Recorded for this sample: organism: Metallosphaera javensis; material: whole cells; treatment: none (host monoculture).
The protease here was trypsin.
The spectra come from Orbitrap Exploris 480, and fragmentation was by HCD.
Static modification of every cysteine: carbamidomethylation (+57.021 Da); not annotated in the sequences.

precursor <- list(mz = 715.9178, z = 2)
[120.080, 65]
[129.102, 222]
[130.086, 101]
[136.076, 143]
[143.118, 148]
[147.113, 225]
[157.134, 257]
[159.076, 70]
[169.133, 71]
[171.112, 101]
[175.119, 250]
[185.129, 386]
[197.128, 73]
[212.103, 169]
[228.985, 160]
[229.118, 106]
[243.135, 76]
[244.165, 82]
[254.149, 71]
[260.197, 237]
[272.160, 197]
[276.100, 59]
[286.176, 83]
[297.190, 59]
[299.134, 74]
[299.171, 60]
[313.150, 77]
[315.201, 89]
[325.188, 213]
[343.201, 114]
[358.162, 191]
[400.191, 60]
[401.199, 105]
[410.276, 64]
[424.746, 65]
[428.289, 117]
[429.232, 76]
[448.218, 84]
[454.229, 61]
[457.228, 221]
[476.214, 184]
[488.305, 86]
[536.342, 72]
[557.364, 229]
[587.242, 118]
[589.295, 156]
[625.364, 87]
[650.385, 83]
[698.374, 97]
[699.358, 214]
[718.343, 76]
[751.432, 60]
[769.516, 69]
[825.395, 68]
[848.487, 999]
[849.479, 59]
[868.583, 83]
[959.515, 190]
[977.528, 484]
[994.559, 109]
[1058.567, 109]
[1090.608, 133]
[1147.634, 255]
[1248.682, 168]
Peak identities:
- 147.113: y1
- 260.197: y2
- 557.364: y5
- 769.516: y7
- 868.583: y8
- 276.100: b3
- 129.102: y1-H2O
- 130.086: y1-NH3
- 212.103: b3-CH4SO
- 313.150: b4-CH4SO
Match: AGM[Oxidation]TSVVLVPTVIK (prob. 90%)
Precursor error: -0.3 ppm; Bonds covered: 6 of 13; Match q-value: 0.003
Probably mixed in: LATGIEPTNYILK, 2+, precursor 716.91. Ions: b2 185.129, b3 286.176, y4 536.342, y5 650.385, y6 751.432, y7 848.487, y8 977.528, y9 1090.608, y10 1147.634, y11 1248.682